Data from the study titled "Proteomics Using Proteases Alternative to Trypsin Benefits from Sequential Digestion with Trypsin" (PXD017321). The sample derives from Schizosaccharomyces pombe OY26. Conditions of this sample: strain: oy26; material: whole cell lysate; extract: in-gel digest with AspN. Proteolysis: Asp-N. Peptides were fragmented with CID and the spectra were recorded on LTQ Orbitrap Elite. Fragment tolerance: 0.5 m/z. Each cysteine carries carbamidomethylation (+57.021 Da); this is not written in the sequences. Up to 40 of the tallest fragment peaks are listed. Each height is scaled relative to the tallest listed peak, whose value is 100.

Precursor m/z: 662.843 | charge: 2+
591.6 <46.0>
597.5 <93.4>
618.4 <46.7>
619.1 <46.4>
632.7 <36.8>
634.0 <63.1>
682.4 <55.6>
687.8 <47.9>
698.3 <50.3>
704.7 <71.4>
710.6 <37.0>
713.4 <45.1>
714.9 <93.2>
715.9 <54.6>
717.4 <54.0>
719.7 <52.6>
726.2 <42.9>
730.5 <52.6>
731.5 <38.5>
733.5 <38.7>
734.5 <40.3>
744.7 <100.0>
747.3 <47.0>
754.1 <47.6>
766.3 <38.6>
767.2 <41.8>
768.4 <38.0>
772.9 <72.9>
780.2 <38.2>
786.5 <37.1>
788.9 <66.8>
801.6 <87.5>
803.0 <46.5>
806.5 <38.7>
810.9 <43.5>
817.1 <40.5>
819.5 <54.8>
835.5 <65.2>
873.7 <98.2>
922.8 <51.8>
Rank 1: DPNYFVSKELI (confidence 45%); else something unlisted (confidence 55%)
Annotation: 835.5: y7